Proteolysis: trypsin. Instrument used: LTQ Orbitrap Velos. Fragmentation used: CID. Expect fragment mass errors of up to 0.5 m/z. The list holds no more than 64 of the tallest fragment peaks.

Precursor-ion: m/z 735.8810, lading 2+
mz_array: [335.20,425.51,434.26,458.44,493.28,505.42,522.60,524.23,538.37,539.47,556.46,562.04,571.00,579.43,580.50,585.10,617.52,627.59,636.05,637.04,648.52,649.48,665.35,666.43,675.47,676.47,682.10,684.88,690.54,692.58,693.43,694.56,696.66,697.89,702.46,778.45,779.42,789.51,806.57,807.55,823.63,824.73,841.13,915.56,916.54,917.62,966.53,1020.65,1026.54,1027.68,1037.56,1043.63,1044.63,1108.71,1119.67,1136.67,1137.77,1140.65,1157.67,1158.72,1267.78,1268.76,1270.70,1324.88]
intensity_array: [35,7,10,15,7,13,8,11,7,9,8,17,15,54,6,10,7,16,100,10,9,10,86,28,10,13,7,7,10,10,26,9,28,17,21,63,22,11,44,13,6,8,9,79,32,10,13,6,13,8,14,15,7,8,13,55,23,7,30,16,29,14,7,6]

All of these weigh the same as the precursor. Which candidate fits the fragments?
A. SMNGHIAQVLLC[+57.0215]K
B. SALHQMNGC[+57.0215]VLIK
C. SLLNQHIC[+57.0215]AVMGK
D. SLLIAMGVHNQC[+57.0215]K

Option: C; peptide: SLLNQHIC[+57.0215]AVMGK. How many b and y ions does each candidate match? 2 for A, 2 for B, 22 for C and 8 for D.

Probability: 0.99
What each peak is: 335.20 -> y3; 434.26 -> y4; 505.42 -> y5; 665.35 -> y6; 778.45 -> y7; 915.56 -> y8; 458.44 -> y8^2; 1043.63 -> y9; 522.60 -> y9^2; 1157.67 -> y10; 579.43 -> y10^2; 1270.70 -> y11; 636.05 -> y11^2; 692.58 -> y12^2; 556.46 -> b5; 693.43 -> b6; 806.57 -> b7; 966.53 -> b8; 1037.56 -> b9; 1136.67 -> b10; 1267.78 -> b11; 1324.88 -> b12; 1026.54 -> y9-NH3; 1140.65 -> y10-NH3; 538.37 -> b5-H2O; 539.47 -> b5-NH3; 675.47 -> b6-H2O; 676.47 -> b6-NH3; 789.51 -> b7-NH3; 1020.65 -> b9-NH3; 1119.67 -> b10-NH3; 1108.71 -> a10; 666.43 -> y6 13C; 694.56 -> b6 13C; 779.42 -> y7 13C; 807.55 -> b7 13C; 916.54 -> y8 13C; 1027.68 -> y9-NH3 13C; 1044.63 -> y9 13C; 1137.77 -> b10 13C; 1158.72 -> y10 13C; 1268.76 -> b11 13C